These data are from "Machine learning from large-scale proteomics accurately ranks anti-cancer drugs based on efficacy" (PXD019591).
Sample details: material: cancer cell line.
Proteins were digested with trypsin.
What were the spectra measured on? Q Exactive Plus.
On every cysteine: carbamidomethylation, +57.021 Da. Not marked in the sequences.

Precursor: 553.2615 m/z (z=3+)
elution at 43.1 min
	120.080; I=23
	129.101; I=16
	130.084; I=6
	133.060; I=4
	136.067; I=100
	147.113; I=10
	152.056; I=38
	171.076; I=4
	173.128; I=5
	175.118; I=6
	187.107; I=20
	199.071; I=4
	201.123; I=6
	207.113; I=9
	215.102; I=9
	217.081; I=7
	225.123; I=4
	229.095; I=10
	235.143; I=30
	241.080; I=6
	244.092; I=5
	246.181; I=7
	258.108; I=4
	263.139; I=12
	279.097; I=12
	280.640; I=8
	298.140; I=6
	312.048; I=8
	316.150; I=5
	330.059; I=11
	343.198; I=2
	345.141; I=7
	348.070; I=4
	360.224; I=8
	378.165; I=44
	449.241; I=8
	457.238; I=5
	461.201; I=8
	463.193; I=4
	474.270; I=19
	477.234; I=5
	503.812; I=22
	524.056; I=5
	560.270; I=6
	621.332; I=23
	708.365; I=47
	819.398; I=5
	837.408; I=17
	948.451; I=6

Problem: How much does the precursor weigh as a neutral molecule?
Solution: The calculation (m/z − 1.00728) × 3 returns 1656.763 Da.

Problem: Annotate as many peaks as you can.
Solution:
147.11,y1 +K
246.18,y2 +V
360.22,y3 +N
474.27,y4 +N
621.33,y5 +F
708.37,y6 +S
837.41,y7 +E
263.14,b2 +VY
378.17,b3 +D
477.23,b4 +V
129.10,y1-H2O
130.08,y1-NH3
343.20,y3-NH3
457.24,y4-NH3
819.40,y7-H2O
560.27,b5-H2O
235.14,a2
449.24,a4
173.13,int(VT-CO)
187.11,int(DV-CO)
199.07,int(TD-H2O)
201.12,int(VT)
215.10,int(DV)
217.08,int(TD)
229.10,int(NN)
244.09,int(DQ)
258.11,int(QE)
279.10,int(YD)
298.14,int(DVT-H2O)
316.15,int(DVT)
345.14,int(TDQ)
463.19,int(SFNN)
120.08,Imm-F

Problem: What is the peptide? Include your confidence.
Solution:
- VYDVTDQESFNNVK, 99%

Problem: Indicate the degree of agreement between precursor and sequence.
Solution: Calc. m/z 553.2617, error -0.3 ppm.

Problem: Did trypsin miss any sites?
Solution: No, none.

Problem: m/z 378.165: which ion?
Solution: For m/z 378.165, the assignment is b3: the first 3 residues (VYD), charge 1+.

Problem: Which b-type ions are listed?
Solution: b2, b3 and b4.